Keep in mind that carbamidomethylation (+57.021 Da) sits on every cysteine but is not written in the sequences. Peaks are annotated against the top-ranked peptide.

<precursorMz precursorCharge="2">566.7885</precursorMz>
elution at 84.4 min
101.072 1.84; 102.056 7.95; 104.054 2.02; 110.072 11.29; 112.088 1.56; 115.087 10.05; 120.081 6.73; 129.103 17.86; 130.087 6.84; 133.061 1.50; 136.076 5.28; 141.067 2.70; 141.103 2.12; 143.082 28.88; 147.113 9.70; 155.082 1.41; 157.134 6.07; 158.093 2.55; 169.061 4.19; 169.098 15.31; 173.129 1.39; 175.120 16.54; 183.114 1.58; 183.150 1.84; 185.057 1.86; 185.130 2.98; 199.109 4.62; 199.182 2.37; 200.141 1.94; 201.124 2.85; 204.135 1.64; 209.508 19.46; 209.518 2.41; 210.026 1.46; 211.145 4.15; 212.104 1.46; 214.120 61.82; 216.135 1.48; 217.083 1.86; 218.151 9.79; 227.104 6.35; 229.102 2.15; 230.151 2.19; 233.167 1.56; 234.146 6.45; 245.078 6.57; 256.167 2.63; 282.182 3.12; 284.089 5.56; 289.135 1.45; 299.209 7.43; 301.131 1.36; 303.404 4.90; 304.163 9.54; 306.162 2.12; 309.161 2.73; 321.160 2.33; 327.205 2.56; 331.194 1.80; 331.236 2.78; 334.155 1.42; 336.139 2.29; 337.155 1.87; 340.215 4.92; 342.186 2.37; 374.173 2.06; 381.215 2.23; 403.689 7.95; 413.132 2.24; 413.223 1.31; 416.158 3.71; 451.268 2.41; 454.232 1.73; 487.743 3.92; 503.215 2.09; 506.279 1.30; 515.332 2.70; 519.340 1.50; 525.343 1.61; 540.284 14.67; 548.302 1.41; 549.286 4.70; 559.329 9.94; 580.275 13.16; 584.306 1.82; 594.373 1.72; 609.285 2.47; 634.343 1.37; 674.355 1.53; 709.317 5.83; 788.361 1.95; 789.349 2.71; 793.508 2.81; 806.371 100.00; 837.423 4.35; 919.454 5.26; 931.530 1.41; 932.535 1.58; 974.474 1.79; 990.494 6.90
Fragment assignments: imm(E) 102.056; imm(R-NH3) 112.088; a2 115.087; imm(F) 120.081; b2 143.082; internal AL-CO 157.134; y1-NH3 158.093; y1 175.120; internal LP-CO 183.150; internal AL 185.130; internal PE-CO 199.109; internal LP 211.145; b3 214.120; internal PE 227.104; internal AAL 256.167; internal ALP 282.182; a4 299.209; y2 304.163; b4 327.205; internal PEF 374.173; y6++ 403.689; internal PEFE 503.215; y4 580.275; y5 709.317; y6-H2O 788.361; y6-NH3 789.349; y6 806.371; y7 919.454; y8 990.494
Best candidate: AAALPEFEER
How sure: very strong
Next best: none found
Precursor mass error: +5.7 ppm
Share of listed intensity explained: 56%
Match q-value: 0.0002
From protein: Glycerol-3-phosphate dehydrogenase [NAD(+)], cytoplasmic (Gpdh1, P13706)
Residues: 27-36
Taxon: Drosophila melanogaster
Observed mass: 1131.562 Da
Cleavage: one end was not made by the enzyme

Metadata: Organism of origin: Drosophila melanogaster. Protease for the digest: trypsin. Fragmented by HCD.